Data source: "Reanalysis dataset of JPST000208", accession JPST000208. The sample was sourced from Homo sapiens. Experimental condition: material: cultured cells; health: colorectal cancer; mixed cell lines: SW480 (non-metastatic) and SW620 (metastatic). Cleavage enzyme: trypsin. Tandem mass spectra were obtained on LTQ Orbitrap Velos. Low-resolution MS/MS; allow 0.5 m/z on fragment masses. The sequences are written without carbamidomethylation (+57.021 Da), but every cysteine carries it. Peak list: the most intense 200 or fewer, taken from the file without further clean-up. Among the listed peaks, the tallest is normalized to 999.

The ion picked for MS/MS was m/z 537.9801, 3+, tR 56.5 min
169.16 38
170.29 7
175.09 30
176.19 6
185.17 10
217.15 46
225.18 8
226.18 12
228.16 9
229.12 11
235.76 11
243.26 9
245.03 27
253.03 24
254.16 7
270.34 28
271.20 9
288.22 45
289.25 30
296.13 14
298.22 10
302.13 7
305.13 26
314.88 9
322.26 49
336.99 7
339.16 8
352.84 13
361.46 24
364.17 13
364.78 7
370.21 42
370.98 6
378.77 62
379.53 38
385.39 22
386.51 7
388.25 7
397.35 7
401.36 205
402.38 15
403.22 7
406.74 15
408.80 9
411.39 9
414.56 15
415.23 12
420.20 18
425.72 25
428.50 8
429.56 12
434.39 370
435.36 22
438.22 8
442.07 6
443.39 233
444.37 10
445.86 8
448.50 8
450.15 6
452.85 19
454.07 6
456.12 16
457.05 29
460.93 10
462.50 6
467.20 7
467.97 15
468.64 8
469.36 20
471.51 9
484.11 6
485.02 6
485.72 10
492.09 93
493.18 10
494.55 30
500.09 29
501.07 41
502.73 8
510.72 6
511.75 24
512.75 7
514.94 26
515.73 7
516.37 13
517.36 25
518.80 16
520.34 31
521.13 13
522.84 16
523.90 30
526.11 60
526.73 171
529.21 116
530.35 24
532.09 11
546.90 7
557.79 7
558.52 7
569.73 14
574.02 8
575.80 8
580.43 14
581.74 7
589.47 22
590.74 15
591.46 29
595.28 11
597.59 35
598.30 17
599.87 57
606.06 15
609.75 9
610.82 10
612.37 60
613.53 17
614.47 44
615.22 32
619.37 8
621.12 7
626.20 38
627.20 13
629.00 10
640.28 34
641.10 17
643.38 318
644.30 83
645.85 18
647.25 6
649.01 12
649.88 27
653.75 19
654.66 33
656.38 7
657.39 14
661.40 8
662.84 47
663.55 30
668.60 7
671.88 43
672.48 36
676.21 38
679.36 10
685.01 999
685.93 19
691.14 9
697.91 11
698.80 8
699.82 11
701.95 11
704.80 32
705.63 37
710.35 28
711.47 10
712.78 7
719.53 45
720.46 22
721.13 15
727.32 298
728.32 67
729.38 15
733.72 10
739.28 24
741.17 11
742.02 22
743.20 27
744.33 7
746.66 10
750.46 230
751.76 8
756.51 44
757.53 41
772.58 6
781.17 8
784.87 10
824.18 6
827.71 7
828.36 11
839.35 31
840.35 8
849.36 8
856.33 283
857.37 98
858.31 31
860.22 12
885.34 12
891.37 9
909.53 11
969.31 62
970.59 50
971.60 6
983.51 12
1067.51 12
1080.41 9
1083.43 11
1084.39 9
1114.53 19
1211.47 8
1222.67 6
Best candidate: IRDLNDEINKLLR
Probability: 0.99
Chemical formula: C69H122N22O22
Precursor mass error: +5.0 ppm
Intensity explained: 38%
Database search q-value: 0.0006
From protein: Pre-mRNA-splicing factor ISY1 homolog (ISY1, Q9ULR0)
Residues: 70-82
Organism: Homo sapiens
Fragment annotation: y1+ 175.09 | y2+ 288.22 | y3+ 401.36 | y4+ 529.21 | y5+ 643.38 | y6+ 756.51 | y6++ 378.77 | y7++ 443.39 | y10++ 614.47 | y11++ 671.88 | b5+ 612.37 | b6+ 727.32 | b7+ 856.33 | b8+ 969.31 | b12++ 719.53 | y7-H2O++ 434.39 | y8-H2O++ or y8-NH3++ 492.09 | y3+ isotope 402.38 | y4+ isotope 530.35 | b5+ isotope 613.53 | y5+ isotope 644.30 | b6+ isotope 728.32 | b7+ isotope 857.37